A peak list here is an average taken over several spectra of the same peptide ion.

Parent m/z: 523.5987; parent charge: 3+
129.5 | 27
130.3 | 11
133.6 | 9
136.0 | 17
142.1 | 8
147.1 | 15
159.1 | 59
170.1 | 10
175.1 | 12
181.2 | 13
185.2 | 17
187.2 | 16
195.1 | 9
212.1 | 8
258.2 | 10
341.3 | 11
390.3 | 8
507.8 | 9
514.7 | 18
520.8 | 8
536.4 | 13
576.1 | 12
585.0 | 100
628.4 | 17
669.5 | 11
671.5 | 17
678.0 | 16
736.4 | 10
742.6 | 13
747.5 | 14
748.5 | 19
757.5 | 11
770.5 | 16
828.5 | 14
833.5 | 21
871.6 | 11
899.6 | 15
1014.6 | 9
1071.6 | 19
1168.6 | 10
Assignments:
ion	m/z
y1 +K	147.1
y6	628.4
y7 +E	757.5
y8 +A	828.5
y10 +GE	1014.6
y10^2	507.8
y11 +G	1071.6
y11^2	536.4
y12 +P	1168.6
y12^2	585.0
y12^3	390.3
y13^2 +W	678.0
a2	187.2
imm. W	159.1
Top hit: ITWPGGEAEGNGPRK
Probability correct: 99%
Other possibilities: none close
Chemical formula: C68H105N21O22

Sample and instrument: Taxonomy: Zea mays. Frag. method: HCD. Fragment tolerance: 0.5 m/z.